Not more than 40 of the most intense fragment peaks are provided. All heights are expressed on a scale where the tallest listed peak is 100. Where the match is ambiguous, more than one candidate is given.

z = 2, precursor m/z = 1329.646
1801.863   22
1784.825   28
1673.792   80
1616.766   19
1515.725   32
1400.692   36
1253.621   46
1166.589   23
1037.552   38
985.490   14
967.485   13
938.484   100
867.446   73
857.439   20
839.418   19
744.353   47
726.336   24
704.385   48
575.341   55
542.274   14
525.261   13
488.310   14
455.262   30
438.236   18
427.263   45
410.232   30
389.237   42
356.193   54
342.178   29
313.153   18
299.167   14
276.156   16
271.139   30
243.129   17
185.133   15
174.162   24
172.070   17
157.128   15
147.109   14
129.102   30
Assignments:
y1-H2O	129.102
internal NG	172.070
internal NGV	271.139
y2	276.156
b3	299.167
b4	356.193
y3	389.237
b5-NH3	438.236
b5	455.262
y4	488.310
b6-NH3	525.261
y5	575.341
y6	704.385
b8-H2O	726.336
b8	744.353
b9-H2O	839.418
b9	857.439
y7	867.446
y8	938.484
b10-H2O	967.485
b10	985.490
y9	1037.552
y10	1166.589
y11	1253.621
y12	1400.692
y13	1515.725
y14	1616.766
y15	1673.792
y16-NH3	1784.825
y16	1801.863
Matches: {"ALNGVSSDIQGTDFSEVAYESVLEK": 0.99}
Molecular formula: C115H180N28O44
Matched intensity: 82%
Bonds covered: 19 of 24
Neutral mass: 2657.277 Da

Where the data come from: Proteolysis: trypsin.